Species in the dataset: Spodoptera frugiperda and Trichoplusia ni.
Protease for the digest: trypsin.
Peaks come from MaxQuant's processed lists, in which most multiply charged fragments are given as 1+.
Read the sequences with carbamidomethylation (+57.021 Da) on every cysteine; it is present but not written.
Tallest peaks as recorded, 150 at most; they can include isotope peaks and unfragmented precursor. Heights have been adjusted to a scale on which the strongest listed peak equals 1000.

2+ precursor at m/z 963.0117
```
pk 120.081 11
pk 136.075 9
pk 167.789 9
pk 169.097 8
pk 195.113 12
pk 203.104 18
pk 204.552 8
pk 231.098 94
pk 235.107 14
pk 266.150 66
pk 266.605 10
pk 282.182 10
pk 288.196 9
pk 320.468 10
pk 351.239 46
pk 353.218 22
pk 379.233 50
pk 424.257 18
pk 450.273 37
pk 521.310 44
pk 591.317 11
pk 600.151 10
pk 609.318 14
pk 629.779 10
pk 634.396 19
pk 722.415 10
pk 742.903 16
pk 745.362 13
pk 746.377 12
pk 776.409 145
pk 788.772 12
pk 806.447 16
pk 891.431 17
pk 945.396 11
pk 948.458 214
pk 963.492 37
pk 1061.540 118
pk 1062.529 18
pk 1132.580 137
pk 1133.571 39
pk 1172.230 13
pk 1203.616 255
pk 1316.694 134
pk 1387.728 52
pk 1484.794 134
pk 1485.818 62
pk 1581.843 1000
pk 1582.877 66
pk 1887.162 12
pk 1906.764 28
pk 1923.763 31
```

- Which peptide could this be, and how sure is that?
  TEIPPALAALGDGMITAGAR
Estimated confidence: confident

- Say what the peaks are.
  169.097 -> int PA; 195.113 -> int PP; 203.104 -> a2; 231.098 -> b2; 266.150 -> int PPA; 282.182 -> int PAL; 353.218 -> int PALA; 379.233 -> int IPPA; 424.257 -> int PALAA; 450.273 -> int PPALA; 521.310 -> int PPALAA; 591.317 -> b6-18; 609.318 -> b6; 722.415 -> b7; 742.903 -> y16^2; 776.409 -> y8; 891.431 -> y9; 948.458 -> y10; 1061.540 -> y11; 1132.580 -> y12; 1203.616 -> y13; 1316.694 -> y14; 1387.728 -> y15; 1484.794 -> y16; 1581.843 -> y17

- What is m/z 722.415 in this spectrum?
  m/z 722.415 represents b7, namely the first 7 residues (TEIPPAL), charge 1+.

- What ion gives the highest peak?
  mz=1581.843; ion=y17; description=the last 17 residues (PPALAALGDGMITAGAR), charge 1+

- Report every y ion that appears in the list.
  y8, y9, y10, y11, y12, y13, y14, y15, y16 and y17.

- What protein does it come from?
  Ran GTPase-activating protein 1 isoform X1 (LOC113491648, A0A7E5V8A8, Trichoplusia ni), residues 94 to 113.